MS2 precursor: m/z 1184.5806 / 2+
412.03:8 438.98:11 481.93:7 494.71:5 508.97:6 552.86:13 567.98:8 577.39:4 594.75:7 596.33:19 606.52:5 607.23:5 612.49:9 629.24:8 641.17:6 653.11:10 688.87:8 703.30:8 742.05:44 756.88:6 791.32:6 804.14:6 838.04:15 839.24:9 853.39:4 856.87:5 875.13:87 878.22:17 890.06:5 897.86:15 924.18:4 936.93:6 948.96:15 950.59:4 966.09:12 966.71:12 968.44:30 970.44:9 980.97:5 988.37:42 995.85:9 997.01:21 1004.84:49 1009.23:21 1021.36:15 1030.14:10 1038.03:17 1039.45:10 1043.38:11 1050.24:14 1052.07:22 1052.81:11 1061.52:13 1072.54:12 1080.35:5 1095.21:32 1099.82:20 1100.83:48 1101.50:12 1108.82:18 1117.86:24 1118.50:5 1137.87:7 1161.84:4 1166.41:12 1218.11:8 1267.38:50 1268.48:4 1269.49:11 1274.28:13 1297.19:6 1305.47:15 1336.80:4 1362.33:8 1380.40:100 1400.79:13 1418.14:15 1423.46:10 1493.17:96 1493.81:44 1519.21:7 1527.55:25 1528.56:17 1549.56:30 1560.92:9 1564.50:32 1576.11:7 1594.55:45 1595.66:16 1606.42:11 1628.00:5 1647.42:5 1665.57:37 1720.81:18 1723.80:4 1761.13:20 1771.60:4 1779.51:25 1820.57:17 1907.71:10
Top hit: GC[Carbamidomethyl]NEEDVYKTAIITANQTLLD, 0.99
Theoretical neutral mass: 2367.1264 Da; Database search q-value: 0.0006; Taxon: Trichococcus patagoniensis; Observed mass: 2367.147 Da; Residues the ladder does not order: G1-V7, Y8-K9, T10-A11, Q17-T18
Marked peaks:
ion	m/z
y6	703.30
b7	804.14
y8	875.13
y9	988.37
b18²⁺	1004.84
b19²⁺	1061.52
b9	1095.21
y10	1101.50
b20²⁺	1117.86
b11	1267.38
b11 isotope	1268.48
b12-H2O	1362.33
b12	1380.40
y14	1564.50
b14	1594.55
b14 isotope	1595.66
b15	1665.57
b16	1779.51
b17 or y17	1907.71

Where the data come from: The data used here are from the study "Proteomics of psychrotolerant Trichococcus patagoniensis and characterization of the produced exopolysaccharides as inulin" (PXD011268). The origin of the sample is Trichococcus patagoniensis. Recorded for this sample: strain: DSM 18806T; material: cells; treatment: growth at 30 °C; extract: French press lysate, in-gel tryptic digest; fraction: gel slice c. The peptides come from proteins digested with trypsin. MS instrument: LTQ Orbitrap | fragmentation: CID. Fragments were measured at unit resolution, so match them within 0.5 m/z.